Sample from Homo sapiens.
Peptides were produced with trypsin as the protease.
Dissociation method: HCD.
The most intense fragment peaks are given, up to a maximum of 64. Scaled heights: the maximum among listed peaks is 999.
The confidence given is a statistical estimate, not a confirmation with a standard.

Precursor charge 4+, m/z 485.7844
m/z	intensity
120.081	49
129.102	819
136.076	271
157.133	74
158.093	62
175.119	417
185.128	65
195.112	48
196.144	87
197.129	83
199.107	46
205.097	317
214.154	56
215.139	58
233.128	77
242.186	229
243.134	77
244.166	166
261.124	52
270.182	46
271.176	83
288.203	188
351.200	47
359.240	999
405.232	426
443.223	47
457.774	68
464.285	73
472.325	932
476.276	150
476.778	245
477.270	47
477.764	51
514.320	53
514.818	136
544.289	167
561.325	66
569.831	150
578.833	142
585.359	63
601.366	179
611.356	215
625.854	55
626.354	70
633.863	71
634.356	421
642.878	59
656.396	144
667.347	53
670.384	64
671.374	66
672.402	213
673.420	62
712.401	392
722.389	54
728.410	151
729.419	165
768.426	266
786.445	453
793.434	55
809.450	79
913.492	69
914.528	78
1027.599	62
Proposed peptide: LKIETAQELKNAEIALR
Confidence in the match: 99%
Modified residues: none | Monoisotopic mass: 1939.1102 Da | Intensity explained: 54% | Backbone bonds with an ion: 14 of 16 | Species: Homo sapiens | Precursor neutral mass: 1939.108 Da
Explained peaks: 175.119 (y1), 288.203 (y2), 359.240 (y3), 472.325 (y4), 601.366 (y5), 672.402 (y6), 786.445 (y7), 914.528 (y8), 457.774 (y8^2+), 514.320 (y9^2+), 578.833 (y10^2+), 793.434 (y14^2+), 242.186 (b2), 585.359 (b5), 656.396 (b6), 913.492 (b8), 670.384 (b12^2+), 158.093 (y1-NH3), 271.176 (y2-NH3), 768.426 (y7-H2O), 569.831 (y10-H2O^2+), 633.863 (y11-H2O^2+), 634.356 (y11-NH3^2+), 625.854 (b11-H2O^2+), 626.354 (b11-NH3^2+), 157.133 (int(IA-CO)), 185.128 (int(IA)), 215.139 (int(IE-CO)), 243.134 (int(IE)), 443.223 (int(KNAE))